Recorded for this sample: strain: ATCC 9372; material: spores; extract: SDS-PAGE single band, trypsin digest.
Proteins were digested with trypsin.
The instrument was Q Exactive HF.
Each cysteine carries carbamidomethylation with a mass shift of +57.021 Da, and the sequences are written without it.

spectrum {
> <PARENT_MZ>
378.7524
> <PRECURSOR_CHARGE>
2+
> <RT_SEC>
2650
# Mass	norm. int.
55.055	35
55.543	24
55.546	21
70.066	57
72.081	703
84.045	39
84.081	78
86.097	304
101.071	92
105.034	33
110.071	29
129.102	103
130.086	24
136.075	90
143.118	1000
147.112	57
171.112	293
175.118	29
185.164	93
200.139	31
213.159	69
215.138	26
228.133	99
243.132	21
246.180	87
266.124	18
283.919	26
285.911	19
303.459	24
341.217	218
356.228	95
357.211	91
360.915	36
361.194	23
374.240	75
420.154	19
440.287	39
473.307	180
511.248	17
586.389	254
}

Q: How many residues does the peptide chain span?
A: 7 residues.

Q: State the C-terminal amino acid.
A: K = lysine.

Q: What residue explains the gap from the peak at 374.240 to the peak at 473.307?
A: Gap 99.067: valine (V), residue mass 99.068.

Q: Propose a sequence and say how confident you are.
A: AVLVQVK - secure, 99%

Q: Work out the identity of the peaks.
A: y1 147.112 | y2 246.180 | y3 374.240 | y4 473.307 | y5 586.389 | b2 171.112 | y1-H2O 129.102 | y1-NH3 130.086 | y3-H2O 356.228 | y3-NH3 357.211 | a2 143.118 | int. VL-CO 185.164 | int. VQ-CO 200.139 | int. VL 213.159 | int. VQ 228.133 | int. LVQ 341.217 | int. VLVQ 440.287 | imm V 72.081 | imm Q-NH3 84.045 | imm K-NH3 84.081 | imm L/I 86.097 | imm Q 101.071

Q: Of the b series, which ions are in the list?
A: b2.

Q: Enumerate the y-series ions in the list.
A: y1, y2, y3, y4 and y5.

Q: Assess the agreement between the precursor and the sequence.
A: Against the calculated m/z of 378.7525, the error is -0.4 ppm.

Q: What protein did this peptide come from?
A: Glutamine--fructose-6-phosphate aminotransferase [isomerizing] (glmS, A0ABM5M438), residues 355 to 361.